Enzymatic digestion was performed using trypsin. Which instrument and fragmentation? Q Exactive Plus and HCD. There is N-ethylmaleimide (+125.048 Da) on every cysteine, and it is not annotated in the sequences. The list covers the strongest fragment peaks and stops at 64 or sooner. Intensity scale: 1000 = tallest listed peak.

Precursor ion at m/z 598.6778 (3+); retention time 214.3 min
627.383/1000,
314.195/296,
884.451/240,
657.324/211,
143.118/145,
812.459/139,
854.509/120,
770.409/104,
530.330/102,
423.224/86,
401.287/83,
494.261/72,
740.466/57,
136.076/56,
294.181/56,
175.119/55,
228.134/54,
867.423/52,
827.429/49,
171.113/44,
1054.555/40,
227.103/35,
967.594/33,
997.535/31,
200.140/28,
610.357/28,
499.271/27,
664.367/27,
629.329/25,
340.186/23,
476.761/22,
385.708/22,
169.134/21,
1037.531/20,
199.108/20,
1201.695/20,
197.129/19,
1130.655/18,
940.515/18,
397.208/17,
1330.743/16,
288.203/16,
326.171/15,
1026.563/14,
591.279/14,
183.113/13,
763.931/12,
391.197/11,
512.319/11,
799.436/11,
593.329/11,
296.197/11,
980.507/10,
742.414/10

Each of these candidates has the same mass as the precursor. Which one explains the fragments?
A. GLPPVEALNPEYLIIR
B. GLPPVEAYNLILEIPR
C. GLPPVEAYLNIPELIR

GLPPVEAYLNIPELIR (C). The counts of b and y ions that match are 11 for A, 15 for B and 20 for C.

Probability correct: 99%
Annotation:
y5: 627.383
y5++: 314.195
internal PPVEAY: 657.324
a2: 143.118
y14++: 812.459
y7: 854.509
y4: 530.330
internal PPVE: 423.224
y3: 401.287
internal PPVEA: 494.261
y6: 740.466
immonium Y: 136.076
internal PPV: 294.181
y1: 175.119
internal LN: 228.134
b8: 827.429
b2: 171.113
b10: 1054.555
internal PE: 227.103
y8: 967.594
internal LN-CO: 200.140
y5-NH3: 610.357
b7: 664.367
internal IPE: 340.186
internal PV-CO: 169.134
b10-NH3: 1037.531
internal PE-CO: 199.108
y10: 1201.695
internal PV: 197.129
y9: 1130.655
b9: 940.515
internal PVEA: 397.208
y11: 1330.743
y2: 288.203
internal PVE: 326.171
a10: 1026.563
y13++: 763.931
internal YLN: 391.197
y4-H2O: 512.319
a8: 799.436
b6: 593.329